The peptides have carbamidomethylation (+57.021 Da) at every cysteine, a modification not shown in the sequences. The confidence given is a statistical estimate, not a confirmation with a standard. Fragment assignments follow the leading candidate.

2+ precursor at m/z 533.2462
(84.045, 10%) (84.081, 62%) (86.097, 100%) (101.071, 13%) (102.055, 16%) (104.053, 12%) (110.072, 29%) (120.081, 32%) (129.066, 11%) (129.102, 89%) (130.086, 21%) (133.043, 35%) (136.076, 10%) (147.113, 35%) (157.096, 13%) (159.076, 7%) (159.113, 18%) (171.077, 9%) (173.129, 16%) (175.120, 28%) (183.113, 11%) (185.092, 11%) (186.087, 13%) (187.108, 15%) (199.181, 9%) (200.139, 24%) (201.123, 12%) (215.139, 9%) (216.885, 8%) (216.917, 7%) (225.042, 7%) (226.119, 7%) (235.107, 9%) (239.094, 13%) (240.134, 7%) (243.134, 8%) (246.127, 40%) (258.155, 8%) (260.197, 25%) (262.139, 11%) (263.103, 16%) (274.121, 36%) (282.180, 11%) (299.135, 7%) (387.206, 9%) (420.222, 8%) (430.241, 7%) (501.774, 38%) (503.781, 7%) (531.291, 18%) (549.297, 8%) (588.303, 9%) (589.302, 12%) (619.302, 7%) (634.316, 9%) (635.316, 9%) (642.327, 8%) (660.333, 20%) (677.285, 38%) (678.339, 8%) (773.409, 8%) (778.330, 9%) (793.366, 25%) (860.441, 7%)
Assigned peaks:
y1	147.11
y6	619.30
b2	263.10
y1-H2O	129.10
y1-NH3	130.09
a2	235.11
E-H2O immonium	84.05
K-NH3 immonium	84.08
E immonium	102.06
F immonium	120.08
Top candidate: FDSPSAANEK (confidence 90%)
Modifications: none
Formula: C45H68N12O18
Theoretical neutral mass: 1064.4775 Da
Precursor mass error: +0.4 ppm
Matched intensity: 26%
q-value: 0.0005
Observed mass: 1064.478 Da
Residues the ladder does not order: F1-D2, S3-P4, S5-E9

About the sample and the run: The sample originates from Giardia duodenalis assemblage B. Experimental condition: strain: WBC6; material: trophozoites; genotype: wild type (untransfected); medium: modified TYI-S-33. The peptides come from proteins digested with trypsin. Acquisition: HCD on Q Exactive HF.